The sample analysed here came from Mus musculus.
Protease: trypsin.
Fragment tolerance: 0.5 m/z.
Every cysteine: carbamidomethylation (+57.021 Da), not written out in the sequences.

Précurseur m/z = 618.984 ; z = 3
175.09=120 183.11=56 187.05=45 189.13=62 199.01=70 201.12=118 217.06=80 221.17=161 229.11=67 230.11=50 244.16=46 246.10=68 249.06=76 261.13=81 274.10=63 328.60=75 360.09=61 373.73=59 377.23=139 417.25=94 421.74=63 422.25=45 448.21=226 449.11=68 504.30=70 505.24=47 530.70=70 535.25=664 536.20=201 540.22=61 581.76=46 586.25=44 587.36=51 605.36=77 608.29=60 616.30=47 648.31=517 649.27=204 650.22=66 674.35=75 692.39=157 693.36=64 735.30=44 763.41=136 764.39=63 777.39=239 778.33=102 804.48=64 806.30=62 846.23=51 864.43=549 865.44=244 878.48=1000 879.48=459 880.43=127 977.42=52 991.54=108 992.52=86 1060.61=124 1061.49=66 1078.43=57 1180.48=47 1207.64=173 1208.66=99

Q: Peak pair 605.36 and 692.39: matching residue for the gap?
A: The peaks are 87.03 apart, matching serine (S) with residue mass 87.03.

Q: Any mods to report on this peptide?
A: Modifications to report: none.

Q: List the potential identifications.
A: RLFSTSADLSELSAMAR
Match probability: 0.99
Alternative assignments: none found

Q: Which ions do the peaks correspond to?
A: y1 at 175.09, y3++ at 189.13, y2-NH3 at 229.11, y2 at 246.10, y3 at 377.23, b3 at 417.25, y4 at 448.21, y4 iso1 at 449.11, b4 at 504.30, y5 at 535.25, y5 iso1 at 536.20, b5-H2O at 587.36, b5 at 605.36, y6 at 648.31, y6 iso1 at 649.27, b6-H2O at 674.35, b6 at 692.39, b6 iso1 at 693.36, b7 at 763.41, b7 iso1 at 764.39, y7 at 777.39, y7 iso1 at 778.33, y8 at 864.43, y8 iso1 at 865.44, b8 at 878.48, b8 iso1 at 879.48, y9 at 977.42, b9 at 991.54, b9 iso1 at 992.52, b10-H2O at 1060.61, b10 at 1078.43, b11 at 1207.64, b11 iso1 at 1208.66